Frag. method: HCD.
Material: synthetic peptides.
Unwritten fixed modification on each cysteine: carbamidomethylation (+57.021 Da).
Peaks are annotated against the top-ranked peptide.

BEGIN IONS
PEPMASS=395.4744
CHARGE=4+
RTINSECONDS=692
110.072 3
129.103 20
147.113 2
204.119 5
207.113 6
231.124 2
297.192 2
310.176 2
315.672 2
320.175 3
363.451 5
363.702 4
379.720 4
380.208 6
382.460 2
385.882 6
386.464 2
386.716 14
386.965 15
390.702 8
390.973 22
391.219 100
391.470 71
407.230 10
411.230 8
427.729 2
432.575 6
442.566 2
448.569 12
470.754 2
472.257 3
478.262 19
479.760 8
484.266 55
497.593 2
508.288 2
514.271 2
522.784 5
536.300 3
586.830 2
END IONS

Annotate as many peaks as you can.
{"147.113": "y1", "310.176": "y2", "407.230": "y3", "204.119": "y3²⁺", "411.230": "y7²⁺", "479.760": "y8²⁺", "320.175": "y8³⁺", "536.300": "y9²⁺", "484.266": "y12³⁺", "363.451": "y12⁴⁺", "508.288": "b4", "379.720": "b6²⁺", "522.784": "b9²⁺", "586.830": "b10²⁺", "478.262": "b12³⁺", "129.103": "y1-H2O", "470.754": "y8-H2O²⁺", "514.271": "b9-NH3²⁺", "390.973": "prec-H2O⁴⁺", "391.219": "prec-NH3⁴⁺", "110.072": "imm. H", "363.702": "y12⁴⁺+i", "391.470": "prec-NH3⁴⁺+i"}

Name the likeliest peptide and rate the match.
1. KHEIIHTGQKPYK | 0.99